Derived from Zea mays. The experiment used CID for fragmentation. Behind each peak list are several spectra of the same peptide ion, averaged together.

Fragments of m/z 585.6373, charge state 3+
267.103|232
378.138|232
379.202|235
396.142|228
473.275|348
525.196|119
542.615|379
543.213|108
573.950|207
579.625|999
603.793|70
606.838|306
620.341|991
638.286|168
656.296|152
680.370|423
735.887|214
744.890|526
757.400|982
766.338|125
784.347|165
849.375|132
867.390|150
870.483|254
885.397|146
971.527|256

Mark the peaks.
{"473.275": "y4", "620.341": "y5 +F", "757.400": "y6 +H", "379.202": "y6^2", "870.483": "y7 +L", "971.527": "y8 +T", "606.838": "y10^2 +LQ", "680.370": "y11^2 +F", "744.890": "y12^2 +E", "542.615": "y13^3 +H", "267.103": "b2 +EH", "396.142": "b3 +E", "543.213": "b4 +F", "656.296": "b5 +L", "784.347": "b6 +Q", "885.397": "b7 +T", "735.887": "y12-H2O^2", "378.138": "b3-H2O", "525.196": "b4-H2O", "638.286": "b5-H2O", "766.338": "b6-H2O", "867.390": "b7-H2O", "579.625": "parent-H2O^3"}

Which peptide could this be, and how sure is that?
EHEFLQTLHFNAIR 0.99